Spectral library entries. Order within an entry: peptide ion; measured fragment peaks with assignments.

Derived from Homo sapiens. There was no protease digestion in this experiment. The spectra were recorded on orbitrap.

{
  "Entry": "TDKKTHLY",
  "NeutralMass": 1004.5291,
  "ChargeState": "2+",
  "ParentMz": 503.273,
  "data": [
  {"Mz": 70.029, "intensity": 1},
  {"Mz": 70.066, "intensity": 8},
  {"Mz": 72.081, "intensity": 3},
  {"Mz": 74.061, "intensity": 19, "annotation": "a1"},
  {"Mz": 84.045, "intensity": 6},
  {"Mz": 84.081, "intensity": 37, "annotation": "imm(K-NH3)"},
  {"Mz": 86.097, "intensity": 64, "annotation": "imm(L/I)"},
  {"Mz": 87.056, "intensity": 2},
  {"Mz": 88.040, "intensity": 2, "annotation": "imm(D)"},
  {"Mz": 91.058, "intensity": 3},
  {"Mz": 102.055, "intensity": 4},
  {"Mz": 104.053, "intensity": 1},
  {"Mz": 110.072, "intensity": 18, "annotation": "imm(H)"},
  {"Mz": 120.081, "intensity": 2},
  {"Mz": 129.067, "intensity": 6},
  {"Mz": 129.103, "intensity": 100},
  {"Mz": 130.050, "intensity": 2},
  {"Mz": 132.103, "intensity": 2},
  {"Mz": 136.076, "intensity": 26, "annotation": "imm(Y)"},
  {"Mz": 143.118, "intensity": 3},
  {"Mz": 145.097, "intensity": 4},
  {"Mz": 155.092, "intensity": 1},
  {"Mz": 165.055, "intensity": 8},
  {"Mz": 167.056, "intensity": 11},
  {"Mz": 167.082, "intensity": 2},
  {"Mz": 171.077, "intensity": 15},
  {"Mz": 173.056, "intensity": 3},
  {"Mz": 182.082, "intensity": 29, "annotation": "y1"},
  {"Mz": 185.092, "intensity": 4},
  {"Mz": 189.088, "intensity": 16, "annotation": "a2"},
  {"Mz": 207.114, "intensity": 2},
  {"Mz": 217.082, "intensity": 20, "annotation": "b2"},
  {"Mz": 218.625, "intensity": 4},
  {"Mz": 223.155, "intensity": 2, "annotation": "HL-CO internal"},
  {"Mz": 226.119, "intensity": 7},
  {"Mz": 229.118, "intensity": 3},
  {"Mz": 233.096, "intensity": 2},
  {"Mz": 239.117, "intensity": 7},
  {"Mz": 239.644, "intensity": 1},
  {"Mz": 244.130, "intensity": 5, "annotation": "DK internal"},
  {"Mz": 246.145, "intensity": 4},
  {"Mz": 249.160, "intensity": 2},
  {"Mz": 251.150, "intensity": 7, "annotation": "HL internal"},
  {"Mz": 257.197, "intensity": 6, "annotation": "KK internal"},
  {"Mz": 269.113, "intensity": 2},
  {"Mz": 282.187, "intensity": 1},
  {"Mz": 290.700, "intensity": 6},
  {"Mz": 295.166, "intensity": 29, "annotation": "y2"},
  {"Mz": 299.063, "intensity": 32},
  {"Mz": 313.704, "intensity": 1},
  {"Mz": 327.167, "intensity": 2, "annotation": "b3-H2O"},
  {"Mz": 344.975, "intensity": 6},
  {"Mz": 345.177, "intensity": 2, "annotation": "b3"},
  {"Mz": 347.187, "intensity": 2, "annotation": "b6-H2O²⁺"},
  {"Mz": 352.199, "intensity": 9, "annotation": "THL internal"},
  {"Mz": 356.194, "intensity": 6, "annotation": "b6²⁺"},
  {"Mz": 359.029, "intensity": 5},
  {"Mz": 362.212, "intensity": 4},
  {"Mz": 367.210, "intensity": 3, "annotation": "KTH internal"},
  {"Mz": 386.722, "intensity": 5, "annotation": "y6-NH3²⁺"},
  {"Mz": 389.731, "intensity": 2},
  {"Mz": 390.226, "intensity": 3},
  {"Mz": 415.040, "intensity": 7},
  {"Mz": 432.226, "intensity": 10, "annotation": "y3"},
  {"Mz": 452.296, "intensity": 1},
  {"Mz": 455.261, "intensity": 2, "annotation": "b4-H2O"},
  {"Mz": 467.306, "intensity": 2},
  {"Mz": 473.271, "intensity": 2, "annotation": "b4"},
  {"Mz": 480.294, "intensity": 11, "annotation": "KTHL internal"},
  {"Mz": 480.773, "intensity": 1},
  {"Mz": 485.288, "intensity": 2},
  {"Mz": 493.799, "intensity": 10},
  {"Mz": 494.285, "intensity": 2},
  {"Mz": 494.766, "intensity": 1, "annotation": "parent-NH3²⁺"},
  {"Mz": 495.309, "intensity": 9},
  {"Mz": 512.281, "intensity": 1},
  {"Mz": 533.272, "intensity": 12, "annotation": "y4"},
  {"Mz": 608.389, "intensity": 34},
  {"Mz": 610.332, "intensity": 2},
  {"Mz": 615.419, "intensity": 2},
  {"Mz": 616.421, "intensity": 4},
  {"Mz": 643.364, "intensity": 2, "annotation": "y5-H2O"},
  {"Mz": 661.369, "intensity": 29, "annotation": "y5"},
  {"Mz": 675.357, "intensity": 2},
  {"Mz": 683.386, "intensity": 6, "annotation": "a6"},
  {"Mz": 693.367, "intensity": 7, "annotation": "b6-H2O"},
  {"Mz": 711.378, "intensity": 21, "annotation": "b6"},
  {"Mz": 723.419, "intensity": 7},
  {"Mz": 724.404, "intensity": 2},
  {"Mz": 741.443, "intensity": 2},
  {"Mz": 744.517, "intensity": 4},
  {"Mz": 789.461, "intensity": 46, "annotation": "y6"},
  {"Mz": 796.469, "intensity": 28, "annotation": "a7"},
  {"Mz": 806.452, "intensity": 9, "annotation": "b7-H2O"},
  {"Mz": 824.467, "intensity": 43, "annotation": "b7"},
  {"Mz": 842.483, "intensity": 10},
  {"Mz": 845.197, "intensity": 2},
  {"Mz": 873.502, "intensity": 9},
  {"Mz": 904.487, "intensity": 9, "annotation": "y7"},
  {"Mz": 1005.538, "intensity": 58, "annotation": "parent"}
]
}
How sure: high

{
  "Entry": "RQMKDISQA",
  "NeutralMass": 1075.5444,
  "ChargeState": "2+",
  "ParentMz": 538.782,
  "data": [
  {"Mz": 84.044, "intensity": 13, "annotation": "imm(Q-NH3)"},
  {"Mz": 84.081, "intensity": 38, "annotation": "imm(K-NH3)"},
  {"Mz": 86.097, "intensity": 72, "annotation": "imm(L/I)"},
  {"Mz": 87.056, "intensity": 2},
  {"Mz": 88.040, "intensity": 5, "annotation": "imm(D)"},
  {"Mz": 101.071, "intensity": 14, "annotation": "imm(Q)"},
  {"Mz": 102.056, "intensity": 3},
  {"Mz": 105.066, "intensity": 9},
  {"Mz": 110.072, "intensity": 76},
  {"Mz": 112.088, "intensity": 5, "annotation": "imm(R-NH3)"},
  {"Mz": 120.081, "intensity": 3},
  {"Mz": 129.102, "intensity": 34},
  {"Mz": 134.061, "intensity": 2},
  {"Mz": 136.076, "intensity": 13},
  {"Mz": 147.077, "intensity": 2},
  {"Mz": 157.109, "intensity": 8},
  {"Mz": 165.056, "intensity": 2},
  {"Mz": 167.056, "intensity": 16},
  {"Mz": 179.103, "intensity": 4},
  {"Mz": 181.062, "intensity": 3},
  {"Mz": 182.081, "intensity": 7},
  {"Mz": 183.114, "intensity": 3},
  {"Mz": 185.093, "intensity": 3},
  {"Mz": 198.088, "intensity": 3},
  {"Mz": 199.071, "intensity": 3},
  {"Mz": 200.103, "intensity": 29, "annotation": "y2-H2O"},
  {"Mz": 200.139, "intensity": 3},
  {"Mz": 201.087, "intensity": 27, "annotation": "y2-NH3"},
  {"Mz": 201.123, "intensity": 12},
  {"Mz": 203.103, "intensity": 5},
  {"Mz": 216.098, "intensity": 30},
  {"Mz": 218.114, "intensity": 19, "annotation": "y2"},
  {"Mz": 220.166, "intensity": 5},
  {"Mz": 223.064, "intensity": 5},
  {"Mz": 239.095, "intensity": 2},
  {"Mz": 241.083, "intensity": 2},
  {"Mz": 251.072, "intensity": 3},
  {"Mz": 268.098, "intensity": 2},
  {"Mz": 270.109, "intensity": 10},
  {"Mz": 285.168, "intensity": 8, "annotation": "b2"},
  {"Mz": 288.120, "intensity": 21, "annotation": "y3-NH3"},
  {"Mz": 297.077, "intensity": 2},
  {"Mz": 299.062, "intensity": 30},
  {"Mz": 301.060, "intensity": 37},
  {"Mz": 305.146, "intensity": 9, "annotation": "y3"},
  {"Mz": 314.103, "intensity": 3},
  {"Mz": 330.170, "intensity": 4, "annotation": "b5²⁺"},
  {"Mz": 331.129, "intensity": 23},
  {"Mz": 346.187, "intensity": 8},
  {"Mz": 346.975, "intensity": 3},
  {"Mz": 359.125, "intensity": 12},
  {"Mz": 360.185, "intensity": 6},
  {"Mz": 361.028, "intensity": 4},
  {"Mz": 368.694, "intensity": 2},
  {"Mz": 372.712, "intensity": 7},
  {"Mz": 388.212, "intensity": 3, "annotation": "a3"},
  {"Mz": 411.194, "intensity": 2},
  {"Mz": 416.208, "intensity": 20, "annotation": "b3"},
  {"Mz": 416.730, "intensity": 2},
  {"Mz": 417.038, "intensity": 14},
  {"Mz": 433.235, "intensity": 4},
  {"Mz": 447.349, "intensity": 2},
  {"Mz": 462.740, "intensity": 5},
  {"Mz": 471.747, "intensity": 3},
  {"Mz": 476.741, "intensity": 3},
  {"Mz": 479.191, "intensity": 3},
  {"Mz": 496.183, "intensity": 4},
  {"Mz": 503.259, "intensity": 3},
  {"Mz": 521.257, "intensity": 4},
  {"Mz": 525.279, "intensity": 3},
  {"Mz": 530.262, "intensity": 6, "annotation": "parent-NH3²⁺"},
  {"Mz": 530.768, "intensity": 8},
  {"Mz": 542.300, "intensity": 2},
  {"Mz": 544.305, "intensity": 13, "annotation": "b4"},
  {"Mz": 554.302, "intensity": 9},
  {"Mz": 582.300, "intensity": 69},
  {"Mz": 655.329, "intensity": 4},
  {"Mz": 659.330, "intensity": 100, "annotation": "b5"},
  {"Mz": 659.439, "intensity": 2},
  {"Mz": 661.340, "intensity": 13},
  {"Mz": 691.368, "intensity": 16},
  {"Mz": 694.434, "intensity": 10},
  {"Mz": 719.355, "intensity": 24},
  {"Mz": 736.386, "intensity": 3},
  {"Mz": 744.422, "intensity": 3, "annotation": "a6"},
  {"Mz": 746.362, "intensity": 3},
  {"Mz": 747.332, "intensity": 3},
  {"Mz": 768.362, "intensity": 7},
  {"Mz": 770.361, "intensity": 15},
  {"Mz": 772.413, "intensity": 56, "annotation": "b6"},
  {"Mz": 831.442, "intensity": 5},
  {"Mz": 832.465, "intensity": 2},
  {"Mz": 839.384, "intensity": 4},
  {"Mz": 841.438, "intensity": 20, "annotation": "b7-H2O"},
  {"Mz": 856.410, "intensity": 3},
  {"Mz": 859.442, "intensity": 27, "annotation": "b7"},
  {"Mz": 876.476, "intensity": 12},
  {"Mz": 970.486, "intensity": 8, "annotation": "b8-NH3"},
  {"Mz": 987.504, "intensity": 13, "annotation": "b8"},
  {"Mz": 1076.550, "intensity": 70, "annotation": "parent"}
]
}
How sure: high

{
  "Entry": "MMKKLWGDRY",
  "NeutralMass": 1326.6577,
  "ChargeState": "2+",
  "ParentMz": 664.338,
  "data": [
  {"Mz": 104.054, "intensity": 2, "annotation": "imm(M)"},
  {"Mz": 110.072, "intensity": 2},
  {"Mz": 120.082, "intensity": 1},
  {"Mz": 129.103, "intensity": 26},
  {"Mz": 136.076, "intensity": 4, "annotation": "imm(Y)"},
  {"Mz": 182.083, "intensity": 2, "annotation": "y1"},
  {"Mz": 187.091, "intensity": 4},
  {"Mz": 235.094, "intensity": 5, "annotation": "a2"},
  {"Mz": 254.162, "intensity": 7},
  {"Mz": 257.199, "intensity": 3},
  {"Mz": 260.143, "intensity": 3},
  {"Mz": 263.088, "intensity": 2, "annotation": "b2"},
  {"Mz": 272.173, "intensity": 6},
  {"Mz": 321.158, "intensity": 1, "annotation": "y2-NH3"},
  {"Mz": 338.184, "intensity": 4, "annotation": "y2"},
  {"Mz": 391.185, "intensity": 1, "annotation": "b3"},
  {"Mz": 417.225, "intensity": 1},
  {"Mz": 418.209, "intensity": 3},
  {"Mz": 435.236, "intensity": 100},
  {"Mz": 469.248, "intensity": 1, "annotation": "y7²⁺"},
  {"Mz": 510.231, "intensity": 6, "annotation": "y4"},
  {"Mz": 519.285, "intensity": 2, "annotation": "b4"},
  {"Mz": 533.309, "intensity": 2},
  {"Mz": 533.799, "intensity": 1},
  {"Mz": 614.351, "intensity": 1, "annotation": "b5-H2O"},
  {"Mz": 632.365, "intensity": 3, "annotation": "b5"},
  {"Mz": 646.325, "intensity": 2},
  {"Mz": 696.311, "intensity": 16, "annotation": "y5"},
  {"Mz": 809.396, "intensity": 20, "annotation": "y6"},
  {"Mz": 937.490, "intensity": 17, "annotation": "y7"},
  {"Mz": 1065.582, "intensity": 8, "annotation": "y8"},
  {"Mz": 1164.606, "intensity": 1},
  {"Mz": 1196.624, "intensity": 4, "annotation": "y9"}
]
}
How sure: high

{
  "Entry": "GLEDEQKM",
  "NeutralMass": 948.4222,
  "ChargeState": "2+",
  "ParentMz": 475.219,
  "data": [
  {"Mz": 70.066, "intensity": 2},
  {"Mz": 72.082, "intensity": 2},
  {"Mz": 84.045, "intensity": 5, "annotation": "imm(E-H2O)"},
  {"Mz": 84.082, "intensity": 16, "annotation": "imm(K-NH3)"},
  {"Mz": 86.097, "intensity": 33, "annotation": "imm(L/I)"},
  {"Mz": 87.056, "intensity": 1},
  {"Mz": 91.055, "intensity": 3},
  {"Mz": 101.071, "intensity": 6, "annotation": "imm(Q)"},
  {"Mz": 101.108, "intensity": 1, "annotation": "imm(K)"},
  {"Mz": 102.056, "intensity": 11, "annotation": "imm(E)"},
  {"Mz": 104.053, "intensity": 4, "annotation": "imm(M)"},
  {"Mz": 107.050, "intensity": 1},
  {"Mz": 110.072, "intensity": 2},
  {"Mz": 112.087, "intensity": 1},
  {"Mz": 119.050, "intensity": 4},
  {"Mz": 123.044, "intensity": 2},
  {"Mz": 129.066, "intensity": 1},
  {"Mz": 129.102, "intensity": 33},
  {"Mz": 130.050, "intensity": 1},
  {"Mz": 133.032, "intensity": 2},
  {"Mz": 136.076, "intensity": 69},
  {"Mz": 143.118, "intensity": 100, "annotation": "a2"},
  {"Mz": 147.044, "intensity": 3},
  {"Mz": 147.077, "intensity": 1},
  {"Mz": 150.058, "intensity": 6, "annotation": "y1"},
  {"Mz": 165.055, "intensity": 17},
  {"Mz": 171.113, "intensity": 28, "annotation": "b2"},
  {"Mz": 182.082, "intensity": 16},
  {"Mz": 192.102, "intensity": 1},
  {"Mz": 199.071, "intensity": 1},
  {"Mz": 200.139, "intensity": 3},
  {"Mz": 215.140, "intensity": 2, "annotation": "LE-CO internal"},
  {"Mz": 217.082, "intensity": 2, "annotation": "ED-CO internal"},
  {"Mz": 218.920, "intensity": 1},
  {"Mz": 227.066, "intensity": 5, "annotation": "ED-H2O internal"},
  {"Mz": 237.123, "intensity": 1},
  {"Mz": 239.150, "intensity": 6},
  {"Mz": 240.098, "intensity": 3, "annotation": "EQ-H2O internal"},
  {"Mz": 240.134, "intensity": 11},
  {"Mz": 243.134, "intensity": 1, "annotation": "LE internal"},
  {"Mz": 245.077, "intensity": 6, "annotation": "ED internal"},
  {"Mz": 257.161, "intensity": 3, "annotation": "QK internal"},
  {"Mz": 258.109, "intensity": 3, "annotation": "EQ internal"},
  {"Mz": 260.139, "intensity": 1},
  {"Mz": 261.128, "intensity": 2, "annotation": "y2-NH3"},
  {"Mz": 262.104, "intensity": 1},
  {"Mz": 275.150, "intensity": 4},
  {"Mz": 278.154, "intensity": 18, "annotation": "y2"},
  {"Mz": 303.146, "intensity": 3},
  {"Mz": 310.177, "intensity": 2},
  {"Mz": 338.097, "intensity": 1},
  {"Mz": 351.167, "intensity": 2},
  {"Mz": 355.124, "intensity": 2, "annotation": "DEQ-H2O internal"},
  {"Mz": 356.109, "intensity": 6, "annotation": "EDE-H2O internal"},
  {"Mz": 360.165, "intensity": 1},
  {"Mz": 369.177, "intensity": 2},
  {"Mz": 373.136, "intensity": 5, "annotation": "DEQ internal"},
  {"Mz": 374.119, "intensity": 3, "annotation": "EDE internal"},
  {"Mz": 377.192, "intensity": 2},
  {"Mz": 388.203, "intensity": 3, "annotation": "y3-H2O"},
  {"Mz": 389.186, "intensity": 7, "annotation": "y3-NH3"},
  {"Mz": 391.145, "intensity": 2},
  {"Mz": 403.209, "intensity": 11},
  {"Mz": 406.213, "intensity": 4, "annotation": "y3"},
  {"Mz": 457.274, "intensity": 1},
  {"Mz": 466.152, "intensity": 1},
  {"Mz": 484.163, "intensity": 2},
  {"Mz": 500.216, "intensity": 3},
  {"Mz": 502.177, "intensity": 3, "annotation": "EDEQ internal"},
  {"Mz": 517.246, "intensity": 4, "annotation": "y4-H2O"},
  {"Mz": 529.107, "intensity": 3},
  {"Mz": 530.098, "intensity": 1},
  {"Mz": 531.092, "intensity": 6},
  {"Mz": 535.254, "intensity": 3, "annotation": "y4"},
  {"Mz": 557.105, "intensity": 2},
  {"Mz": 570.357, "intensity": 1},
  {"Mz": 575.116, "intensity": 1},
  {"Mz": 612.260, "intensity": 1},
  {"Mz": 630.268, "intensity": 1},
  {"Mz": 633.246, "intensity": 1},
  {"Mz": 641.391, "intensity": 2},
  {"Mz": 650.280, "intensity": 12, "annotation": "y5"},
  {"Mz": 744.277, "intensity": 1},
  {"Mz": 761.312, "intensity": 6, "annotation": "y6-H2O"},
  {"Mz": 762.302, "intensity": 3, "annotation": "y6-NH3"},
  {"Mz": 779.324, "intensity": 17, "annotation": "y6"}
]
}
How sure: high

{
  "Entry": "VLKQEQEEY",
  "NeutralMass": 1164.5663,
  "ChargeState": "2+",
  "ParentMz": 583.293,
  "data": [
  {"Mz": 80.838, "intensity": 2},
  {"Mz": 84.045, "intensity": 23, "annotation": "imm(E-H2O)"},
  {"Mz": 84.081, "intensity": 21, "annotation": "imm(K-NH3)"},
  {"Mz": 86.097, "intensity": 47, "annotation": "imm(L/I)"},
  {"Mz": 91.055, "intensity": 4},
  {"Mz": 101.071, "intensity": 10, "annotation": "imm(Q)"},
  {"Mz": 102.056, "intensity": 29, "annotation": "imm(E)"},
  {"Mz": 129.102, "intensity": 45},
  {"Mz": 136.076, "intensity": 68, "annotation": "imm(Y)"},
  {"Mz": 146.488, "intensity": 3},
  {"Mz": 165.055, "intensity": 38},
  {"Mz": 182.081, "intensity": 100, "annotation": "y1"},
  {"Mz": 185.165, "intensity": 97, "annotation": "a2"},
  {"Mz": 195.114, "intensity": 3},
  {"Mz": 213.160, "intensity": 27, "annotation": "b2"},
  {"Mz": 218.039, "intensity": 7},
  {"Mz": 240.099, "intensity": 9, "annotation": "QE-H2O internal"},
  {"Mz": 241.082, "intensity": 23, "annotation": "EE-H2O internal"},
  {"Mz": 242.187, "intensity": 5, "annotation": "LK internal"},
  {"Mz": 247.108, "intensity": 21},
  {"Mz": 258.108, "intensity": 16, "annotation": "QE internal"},
  {"Mz": 259.091, "intensity": 11, "annotation": "EE internal"},
  {"Mz": 268.581, "intensity": 3},
  {"Mz": 279.154, "intensity": 3},
  {"Mz": 293.114, "intensity": 64, "annotation": "y2-H2O"},
  {"Mz": 308.193, "intensity": 3},
  {"Mz": 308.268, "intensity": 3},
  {"Mz": 346.187, "intensity": 3},
  {"Mz": 368.195, "intensity": 6},
  {"Mz": 369.141, "intensity": 17, "annotation": "EQE-H2O internal"},
  {"Mz": 370.129, "intensity": 4},
  {"Mz": 386.208, "intensity": 3},
  {"Mz": 387.153, "intensity": 9, "annotation": "EQE internal"},
  {"Mz": 469.310, "intensity": 13, "annotation": "b4"},
  {"Mz": 497.233, "intensity": 4},
  {"Mz": 498.179, "intensity": 7},
  {"Mz": 514.263, "intensity": 11, "annotation": "KQEQ internal"},
  {"Mz": 580.343, "intensity": 4, "annotation": "b5-H2O"},
  {"Mz": 581.327, "intensity": 3, "annotation": "b5-NH3"},
  {"Mz": 598.357, "intensity": 7, "annotation": "b5"},
  {"Mz": 613.109, "intensity": 5},
  {"Mz": 625.290, "intensity": 5},
  {"Mz": 626.281, "intensity": 6},
  {"Mz": 643.309, "intensity": 24},
  {"Mz": 709.385, "intensity": 6, "annotation": "b6-NH3"},
  {"Mz": 726.416, "intensity": 4, "annotation": "b6"},
  {"Mz": 754.347, "intensity": 5},
  {"Mz": 755.315, "intensity": 13},
  {"Mz": 756.393, "intensity": 4},
  {"Mz": 772.355, "intensity": 27},
  {"Mz": 773.342, "intensity": 7},
  {"Mz": 837.443, "intensity": 6, "annotation": "b7-H2O"},
  {"Mz": 838.422, "intensity": 12, "annotation": "b7-NH3"},
  {"Mz": 846.216, "intensity": 5},
  {"Mz": 855.461, "intensity": 7, "annotation": "b7"},
  {"Mz": 935.397, "intensity": 10, "annotation": "y7-H2O"},
  {"Mz": 953.416, "intensity": 60, "annotation": "y7"},
  {"Mz": 967.485, "intensity": 4, "annotation": "b8-NH3"},
  {"Mz": 984.506, "intensity": 5, "annotation": "b8"},
  {"Mz": 1066.501, "intensity": 8, "annotation": "y8"}
]
}
How sure: high

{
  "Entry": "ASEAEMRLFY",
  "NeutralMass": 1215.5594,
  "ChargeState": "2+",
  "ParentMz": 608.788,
  "data": [
  {"Mz": 84.045, "intensity": 15, "annotation": "imm(E-H2O)"},
  {"Mz": 84.082, "intensity": 19},
  {"Mz": 86.097, "intensity": 67, "annotation": "imm(L/I)"},
  {"Mz": 91.055, "intensity": 2},
  {"Mz": 101.072, "intensity": 2},
  {"Mz": 102.056, "intensity": 48, "annotation": "imm(E)"},
  {"Mz": 104.054, "intensity": 2, "annotation": "imm(M)"},
  {"Mz": 108.522, "intensity": 2},
  {"Mz": 110.072, "intensity": 26},
  {"Mz": 112.087, "intensity": 2, "annotation": "imm(R-NH3)"},
  {"Mz": 113.072, "intensity": 14},
  {"Mz": 119.050, "intensity": 4},
  {"Mz": 120.081, "intensity": 97, "annotation": "imm(F)"},
  {"Mz": 123.045, "intensity": 2},
  {"Mz": 129.103, "intensity": 29},
  {"Mz": 130.050, "intensity": 3},
  {"Mz": 130.065, "intensity": 2},
  {"Mz": 130.086, "intensity": 2},
  {"Mz": 131.082, "intensity": 34, "annotation": "a2"},
  {"Mz": 136.076, "intensity": 64, "annotation": "imm(Y)"},
  {"Mz": 141.066, "intensity": 22, "annotation": "b2-H2O"},
  {"Mz": 146.430, "intensity": 3},
  {"Mz": 147.045, "intensity": 2},
  {"Mz": 154.049, "intensity": 2},
  {"Mz": 155.082, "intensity": 2},
  {"Mz": 159.077, "intensity": 31, "annotation": "b2"},
  {"Mz": 159.091, "intensity": 6},
  {"Mz": 165.055, "intensity": 36},
  {"Mz": 171.077, "intensity": 3},
  {"Mz": 173.092, "intensity": 4, "annotation": "EA-CO internal"},
  {"Mz": 182.082, "intensity": 79, "annotation": "y1"},
  {"Mz": 185.093, "intensity": 3},
  {"Mz": 186.125, "intensity": 2},
  {"Mz": 187.146, "intensity": 2},
  {"Mz": 189.087, "intensity": 13, "annotation": "SE-CO internal"},
  {"Mz": 199.071, "intensity": 16, "annotation": "SE-H2O internal"},
  {"Mz": 201.087, "intensity": 11, "annotation": "EA internal"},
  {"Mz": 203.103, "intensity": 2},
  {"Mz": 217.083, "intensity": 18, "annotation": "SE internal"},
  {"Mz": 223.109, "intensity": 2},
  {"Mz": 227.066, "intensity": 2},
  {"Mz": 233.132, "intensity": 2},
  {"Mz": 233.165, "intensity": 4, "annotation": "LF-CO internal"},
  {"Mz": 242.115, "intensity": 2},
  {"Mz": 245.077, "intensity": 2},
  {"Mz": 249.090, "intensity": 3},
  {"Mz": 257.125, "intensity": 2},
  {"Mz": 261.160, "intensity": 4, "annotation": "LF internal"},
  {"Mz": 270.109, "intensity": 42, "annotation": "b3-H2O"},
  {"Mz": 288.119, "intensity": 16, "annotation": "b3"},
  {"Mz": 288.150, "intensity": 4, "annotation": "MR internal"},
  {"Mz": 295.167, "intensity": 2},
  {"Mz": 304.392, "intensity": 3},
  {"Mz": 329.150, "intensity": 16, "annotation": "y2"},
  {"Mz": 341.147, "intensity": 2, "annotation": "b4-H2O"},
  {"Mz": 359.155, "intensity": 2, "annotation": "b4"},
  {"Mz": 369.262, "intensity": 4},
  {"Mz": 382.159, "intensity": 2},
  {"Mz": 384.206, "intensity": 2},
  {"Mz": 580.361, "intensity": 4},
  {"Mz": 598.335, "intensity": 15, "annotation": "y4"},
  {"Mz": 599.257, "intensity": 10},
  {"Mz": 617.275, "intensity": 2},
  {"Mz": 631.305, "intensity": 3},
  {"Mz": 712.342, "intensity": 12},
  {"Mz": 720.400, "intensity": 3},
  {"Mz": 729.377, "intensity": 74, "annotation": "y5"},
  {"Mz": 748.376, "intensity": 4},
  {"Mz": 749.394, "intensity": 3},
  {"Mz": 758.347, "intensity": 4},
  {"Mz": 775.339, "intensity": 25, "annotation": "b7"},
  {"Mz": 840.399, "intensity": 4},
  {"Mz": 858.419, "intensity": 72, "annotation": "y6"},
  {"Mz": 860.435, "intensity": 5, "annotation": "a8"},
  {"Mz": 888.425, "intensity": 23, "annotation": "b8"},
  {"Mz": 929.458, "intensity": 100, "annotation": "y7"},
  {"Mz": 1007.488, "intensity": 5},
  {"Mz": 1008.502, "intensity": 5},
  {"Mz": 1035.484, "intensity": 9},
  {"Mz": 1036.508, "intensity": 5},
  {"Mz": 1040.495, "intensity": 5, "annotation": "y8-H2O"},
  {"Mz": 1041.487, "intensity": 6},
  {"Mz": 1058.498, "intensity": 41, "annotation": "y8"},
  {"Mz": 1127.499, "intensity": 3},
  {"Mz": 1146.534, "intensity": 3}
]
}
How sure: high